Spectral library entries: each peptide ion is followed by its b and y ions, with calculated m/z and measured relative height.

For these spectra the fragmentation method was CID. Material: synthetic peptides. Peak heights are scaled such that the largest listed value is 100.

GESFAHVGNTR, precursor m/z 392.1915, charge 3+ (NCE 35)
138.59|0.1 y2++, 175.12|0.2 y1, 187.07|14.3 b2, 224.12|0.1 y4++, 273.65|2.1 y5++, 274.10|2.1 b3, 276.17|0.1 y2, 315.14|0.2 b6++,
342.18|1.2 y6++, 377.70|4.1 y7++, 390.21|0.1 y3, 393.18|0.1 b8++, 421.17|0.4 b4, 447.23|0.8 y4, 450.20|0.1 b9++, 451.24|7.3 y8++,
494.75|100.0 y9++, 500.73|0.2 b10++, 546.30|0.5 y5, 559.27|0.1 y10++, 629.27|0.1 b6, 683.36|0.1 y6, 728.34|0.1 b7, 754.40|0.1 y7,
1000.45|0.1 b10

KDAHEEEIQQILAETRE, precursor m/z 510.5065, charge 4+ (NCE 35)
148.06|0.5 y1, 158.09|0.1 b3++, 244.13|0.1 b2, 267.63|0.3 y4++, 280.46|0.1 b7+++, 291.14|0.1 b5++, 303.15|3.0 y5++, 304.16|1.9 y2,
315.17|0.1 b3, 318.15|0.1 b8+++, 359.69|11.6 y6++, 360.84|2.8 b9+++, 403.52|13.0 b10+++, 405.21|5.2 y3, 416.23|1.9 y7++, 420.18|0.5 b7++,
441.22|50.9 b11+++, 452.23|0.4 b4, 476.72|1.6 b8++, 478.91|59.6 b12+++, 502.59|6.0 b13+++, 534.25|15.5 y4, 540.75|3.4 b9++, 544.29|0.1 y9++,
545.61|5.1 b14+++, 579.29|3.8 b15+++, 599.30|0.1 y15+++, 600.83|0.2 y10++, 605.29|100.0 y5, 631.32|29.1 b16+++, 637.64|0.3 y16+++, 661.32|64.9 b11++,
665.35|0.2 y11++, 710.31|0.4 b6, 718.37|45.0 y6, 753.38|2.8 b13++, 817.90|0.2 b14++, 831.46|1.3 y7, 839.35|0.1 b7, 898.44|0.1 y15++,
952.44|0.1 b8, 959.52|0.1 y8, 1080.50|0.1 b9, 1208.55|0.1 b10

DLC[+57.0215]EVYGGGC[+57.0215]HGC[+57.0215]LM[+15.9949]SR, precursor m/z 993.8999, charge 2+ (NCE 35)
389.15|18.2 b3, 409.19|7.7 y3, 518.19|16.0 b4, 522.27|9.7 y4, 547.22|0.7 y9++, 575.73|4.6 y10++, 604.24|8.1 y11++, 617.26|20.8 b5,
682.30|13.6 y5, 685.77|23.7 y12++, 733.27|1.6 b13++, 735.31|27.3 y13++, 739.32|37.9 y6, 780.32|12.5 b6, 799.83|14.1 y14++, 837.34|14.5 b7,
863.33|6.0 b15++, 876.38|31.0 y7, 879.84|47.2 y15++, 894.37|6.0 b8, 906.84|12.2 b16++, 936.39|100.0 y16++, 951.39|12.0 b9

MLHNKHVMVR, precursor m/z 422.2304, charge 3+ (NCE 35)
175.12|10.9 y1, 203.12|1.7 y3++, 245.13|6.2 b2, 252.65|3.5 y4++, 274.19|4.4 y2, 312.67|4.7 b5++, 321.18|46.3 y5++, 381.20|15.1 b6++,
382.19|17.8 b3, 385.23|6.8 y6++, 405.23|57.9 y3, 430.73|14.2 b7++, 442.25|16.0 y7++, 496.23|8.5 b4, 496.25|8.5 b8++, 504.30|24.0 y4,
510.78|100.0 y8++, 545.79|9.5 b9++, 567.32|30.2 y9++, 624.33|11.9 b5, 641.36|5.8 y5, 761.39|0.7 b6, 769.45|1.5 y6, 860.46|0.1 b7,
883.49|1.0 y7

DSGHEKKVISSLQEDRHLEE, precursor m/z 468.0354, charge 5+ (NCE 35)
148.06|13.3 y1, 199.08|2.4 b4++, 203.07|7.8 b2, 228.45|1.1 y5+++, 260.09|1.7 b3, 261.46|1.2 b7+++, 264.13|0.9 y4++, 266.80|1.0 y6+++,
277.10|4.3 y2, 294.49|1.9 b8+++, 327.65|1.4 b6++, 332.18|3.7 b9+++, 342.18|13.3 y5++, 352.50|5.8 y8+++, 361.19|6.3 b10+++, 390.19|32.5 y3,
390.19|32.5 y9+++, 390.20|32.5 b11+++, 391.69|6.0 b7++, 397.15|11.3 b4, 399.69|28.9 y6++, 427.90|20.7 b12+++, 441.23|7.9 b8++, 448.21|24.7 y11+++,
464.21|0.1 y7++, 470.58|1.8 b13+++, 485.91|6.1 y12+++, 497.77|17.4 b9++, 513.60|9.0 b14+++, 526.19|28.0 b5, 527.25|13.0 y4, 528.24|100.0 y8++,
541.29|26.1 b10++, 551.94|85.8 b15+++, 561.63|30.2 y14+++, 584.78|61.1 y9++, 584.80|61.1 b11++, 604.33|11.0 y15+++, 628.30|22.9 y10++, 641.34|21.5 b12++,
647.34|2.9 y16+++, 649.66|31.8 b17+++, 671.82|25.0 y11++, 683.35|3.6 y5, 687.36|3.4 b18+++, 705.37|7.8 b13++, 728.36|3.2 y12++, 730.37|0.8 b19+++,
769.89|2.9 b14++, 777.89|4.1 y13++, 782.38|1.0 b7, 798.37|2.2 y6, 827.41|0.8 b15++, 905.46|1.0 b16++, 905.99|0.7 y15++, 927.42|1.0 y7,
973.99|0.3 b17++, 994.53|0.3 b9, 1030.53|0.1 b18++, 1055.48|0.3 y8, 1067.55|0.3 y18++, 1081.56|0.1 b10, 1168.56|0.1 y9, 1168.60|0.1 b11